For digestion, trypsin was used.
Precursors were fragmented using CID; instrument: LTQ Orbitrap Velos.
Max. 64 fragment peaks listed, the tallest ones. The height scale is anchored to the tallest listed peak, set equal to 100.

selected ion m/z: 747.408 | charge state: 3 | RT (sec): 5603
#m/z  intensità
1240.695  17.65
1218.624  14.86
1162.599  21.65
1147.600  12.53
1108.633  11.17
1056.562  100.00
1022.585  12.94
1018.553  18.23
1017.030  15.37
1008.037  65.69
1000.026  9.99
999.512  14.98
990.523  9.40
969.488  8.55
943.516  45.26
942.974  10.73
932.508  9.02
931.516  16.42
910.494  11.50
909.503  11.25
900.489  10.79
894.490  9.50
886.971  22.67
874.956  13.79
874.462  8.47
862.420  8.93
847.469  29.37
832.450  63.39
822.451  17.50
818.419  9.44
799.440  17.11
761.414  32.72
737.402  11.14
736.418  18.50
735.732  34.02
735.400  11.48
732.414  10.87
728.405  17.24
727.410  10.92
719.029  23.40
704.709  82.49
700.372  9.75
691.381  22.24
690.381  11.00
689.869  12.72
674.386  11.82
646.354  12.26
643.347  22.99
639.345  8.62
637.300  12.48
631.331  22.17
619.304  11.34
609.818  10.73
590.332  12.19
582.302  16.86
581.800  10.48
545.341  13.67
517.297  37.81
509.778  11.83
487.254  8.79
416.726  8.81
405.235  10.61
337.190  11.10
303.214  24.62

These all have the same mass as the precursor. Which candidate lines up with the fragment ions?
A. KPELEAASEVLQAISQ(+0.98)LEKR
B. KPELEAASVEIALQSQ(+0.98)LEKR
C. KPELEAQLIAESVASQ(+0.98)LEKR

C, KPELEAQLIAESVASQ(+0.98)LEKR.

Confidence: 0.99
Interpreted peaks:
303.214,y2
337.190,b3-H2O
416.726,y7²⁺
509.778,y9²⁺
545.341,y4
609.818,y11²⁺
646.354,b12-H2O²⁺
674.386,y5
704.709,y19³⁺
761.414,y6
822.451,y15²⁺
832.450,y7
886.971,y16²⁺
909.503,b8
931.516,y8
943.516,y17²⁺
999.512,y18-NH3²⁺
1008.037,y18²⁺
1018.553,y9
1022.585,b9
1056.562,y19²⁺
1147.600,y10
1218.624,y11